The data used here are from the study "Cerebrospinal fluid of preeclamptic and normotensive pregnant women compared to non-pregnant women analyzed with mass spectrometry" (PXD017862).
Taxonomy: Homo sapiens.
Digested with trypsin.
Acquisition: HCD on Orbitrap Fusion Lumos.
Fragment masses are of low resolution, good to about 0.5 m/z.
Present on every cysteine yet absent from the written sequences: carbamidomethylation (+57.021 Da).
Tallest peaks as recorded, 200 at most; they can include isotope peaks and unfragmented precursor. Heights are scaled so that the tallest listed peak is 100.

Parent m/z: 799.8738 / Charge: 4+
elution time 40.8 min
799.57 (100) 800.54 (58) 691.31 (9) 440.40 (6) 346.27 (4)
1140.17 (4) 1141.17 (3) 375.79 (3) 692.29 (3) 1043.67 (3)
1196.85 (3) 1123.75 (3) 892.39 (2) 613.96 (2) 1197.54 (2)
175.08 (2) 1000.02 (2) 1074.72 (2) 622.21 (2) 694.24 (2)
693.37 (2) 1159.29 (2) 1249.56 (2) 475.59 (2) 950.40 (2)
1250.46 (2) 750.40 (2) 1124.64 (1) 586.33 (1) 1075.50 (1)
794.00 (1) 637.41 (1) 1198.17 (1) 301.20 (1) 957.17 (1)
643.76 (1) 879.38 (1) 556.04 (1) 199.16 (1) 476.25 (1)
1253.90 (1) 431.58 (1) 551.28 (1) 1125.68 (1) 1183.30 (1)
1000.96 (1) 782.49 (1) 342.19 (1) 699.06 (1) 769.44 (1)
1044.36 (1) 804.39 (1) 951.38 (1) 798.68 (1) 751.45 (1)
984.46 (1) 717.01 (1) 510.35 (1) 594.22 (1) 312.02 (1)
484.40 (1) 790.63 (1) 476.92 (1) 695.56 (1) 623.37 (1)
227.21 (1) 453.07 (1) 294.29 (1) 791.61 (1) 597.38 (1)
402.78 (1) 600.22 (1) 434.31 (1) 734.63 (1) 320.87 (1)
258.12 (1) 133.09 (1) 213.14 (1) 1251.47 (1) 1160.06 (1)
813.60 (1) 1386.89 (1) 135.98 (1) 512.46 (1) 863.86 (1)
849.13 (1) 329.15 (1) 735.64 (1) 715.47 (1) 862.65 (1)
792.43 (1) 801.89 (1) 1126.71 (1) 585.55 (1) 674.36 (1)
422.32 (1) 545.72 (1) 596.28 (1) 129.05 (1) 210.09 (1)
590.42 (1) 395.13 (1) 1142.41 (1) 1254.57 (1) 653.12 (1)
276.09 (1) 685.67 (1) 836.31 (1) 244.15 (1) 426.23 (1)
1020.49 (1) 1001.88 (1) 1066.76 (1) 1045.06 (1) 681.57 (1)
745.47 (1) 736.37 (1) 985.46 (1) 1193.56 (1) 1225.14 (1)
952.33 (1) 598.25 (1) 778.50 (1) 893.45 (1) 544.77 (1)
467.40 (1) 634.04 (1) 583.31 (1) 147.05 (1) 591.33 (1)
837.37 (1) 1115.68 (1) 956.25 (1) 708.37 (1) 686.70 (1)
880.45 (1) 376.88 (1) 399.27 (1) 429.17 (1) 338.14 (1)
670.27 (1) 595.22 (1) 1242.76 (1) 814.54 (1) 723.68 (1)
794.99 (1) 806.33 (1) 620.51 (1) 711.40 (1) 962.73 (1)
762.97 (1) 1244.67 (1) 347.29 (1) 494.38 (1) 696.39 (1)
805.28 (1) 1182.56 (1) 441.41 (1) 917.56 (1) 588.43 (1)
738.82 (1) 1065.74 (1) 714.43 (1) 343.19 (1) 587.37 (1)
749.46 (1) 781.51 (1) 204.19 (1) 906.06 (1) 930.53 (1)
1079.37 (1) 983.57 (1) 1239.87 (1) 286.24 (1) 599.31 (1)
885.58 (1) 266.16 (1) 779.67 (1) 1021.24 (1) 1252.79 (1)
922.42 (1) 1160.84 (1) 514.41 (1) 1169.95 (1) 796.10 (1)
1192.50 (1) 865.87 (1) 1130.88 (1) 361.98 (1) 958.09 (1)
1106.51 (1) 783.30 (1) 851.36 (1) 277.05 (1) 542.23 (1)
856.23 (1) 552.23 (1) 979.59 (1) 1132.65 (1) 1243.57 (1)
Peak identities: y1 175.08, y4 434.31, y5 594.22, y6 691.31, y6^2+ 346.27, y7 804.39, y7^2+ 402.78, y11 1192.50, y12 1249.56, y17^2+ 892.39, y19^2+ 1000.02, y20^2+ 1043.67, y21^2+ 1123.75, y22^2+ 1159.29, b2 294.29, b4 551.28, b5 622.21, b6^2+ 375.79, b7 879.38, b7^2+ 440.40, b8 950.40, b10 1197.54, b20^2+ 1074.72, b21^2+ 1140.17, b22^2+ 1196.85, a1 129.05, a2 266.16, b4 isotope 552.23, b5 isotope 623.37, y6 isotope 692.29, y7 isotope 805.28, b7 isotope 880.45, b8 isotope 951.38, y12 isotope 1250.46
Interpretation: RHQEAQEACSSQ(deam)GLILHGSGMLLPCGSDR with an M+1 precursor
Estimated confidence: highly likely, 90%
Mods: deamidation on Q12 | Calculated monoisotopic mass: 3194.4656 Da | Protein: Amyloid beta precursor like protein 1 (APLP1, P51693) | Protein positions: 173-201 | Measured neutral mass: 3195.466 Da (M+1 peak) | Residues the ladder does not order: R1-H2, Q3-E4, S11-Q12, G13-H17, S19-G20, G26-D28